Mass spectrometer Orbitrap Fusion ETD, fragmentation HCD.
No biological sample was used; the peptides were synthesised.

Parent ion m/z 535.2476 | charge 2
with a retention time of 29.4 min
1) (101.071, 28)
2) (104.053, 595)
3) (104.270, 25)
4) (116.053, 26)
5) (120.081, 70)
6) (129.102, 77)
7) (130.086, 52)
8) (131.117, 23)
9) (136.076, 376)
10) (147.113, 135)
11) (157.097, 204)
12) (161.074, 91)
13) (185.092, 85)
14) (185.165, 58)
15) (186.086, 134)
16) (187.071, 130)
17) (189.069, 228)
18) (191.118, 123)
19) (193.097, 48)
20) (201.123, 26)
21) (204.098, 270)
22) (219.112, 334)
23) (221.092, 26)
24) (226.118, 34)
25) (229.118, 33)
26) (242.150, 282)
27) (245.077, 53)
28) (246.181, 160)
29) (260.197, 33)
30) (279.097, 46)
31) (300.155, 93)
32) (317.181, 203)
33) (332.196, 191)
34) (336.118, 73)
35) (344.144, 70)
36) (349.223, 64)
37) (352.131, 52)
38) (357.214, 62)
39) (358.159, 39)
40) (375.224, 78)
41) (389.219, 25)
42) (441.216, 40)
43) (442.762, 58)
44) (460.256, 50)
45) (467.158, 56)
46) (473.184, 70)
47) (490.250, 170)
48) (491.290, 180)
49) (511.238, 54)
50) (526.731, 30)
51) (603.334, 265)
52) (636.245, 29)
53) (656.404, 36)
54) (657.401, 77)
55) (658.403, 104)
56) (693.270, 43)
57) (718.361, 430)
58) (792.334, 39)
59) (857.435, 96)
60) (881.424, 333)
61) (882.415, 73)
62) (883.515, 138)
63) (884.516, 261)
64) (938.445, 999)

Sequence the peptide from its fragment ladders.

Precursor m/z 535.2476 at 2+ works out to 1068.481 Da neutral mass.

Stepping through the y ions from the C-terminus, beginning from water plus a proton (19.018):
y1 147.113: +128.095 = K
y2 246.181: +99.068 = V
y3 375.224: +129.043 = E
y4 490.250: +115.026 = D
y5 603.334: +113.084 = L/I
y6 718.361: +115.027 = D
y7 881.424: +163.063 = Y
y8 938.445: +57.021 = G
Remaining mass between the last y ion and MH+: 131.04 = M

b series, read from the N-terminus, starting from a proton (1.007):
b2 189.069: +188.062 = perhaps G + M, or S + T (order unknown)
b3 352.131: +163.062 = Y
b4 467.158: +115.027 = D

MGYDIDEVK matches; calculated mass 1068.480 Da. The steps do not tell L from I, so the letters chosen there are not shown by the ladders.

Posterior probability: 99%
Labelled peaks: {"y8": 938.445, "imm. M": 104.053, "y6": 718.361, "imm. Y": 136.076, "y7": 881.424, "y5": 603.334, "b2": 189.069, "y4": 490.250, "y2": 246.181, "y1": 147.113, "a2": 161.074, "y3": 375.224, "y1-H2O": 129.102, "internal GYD": 336.118, "y7 isotope": 882.415, "internal DID": 344.144, "internal DIDE": 473.184, "y3-H2O": 357.214, "b4": 467.158, "internal DE": 245.077, "b3": 352.131, "y1-NH3": 130.086, "internal GY-CO": 193.097, "internal YD": 279.097, "y7^2+": 441.216, "internal IDE": 358.159, "internal DI": 229.118, "precursor-NH3^2+": 526.731, "internal GY": 221.092, "internal DI-CO": 201.123}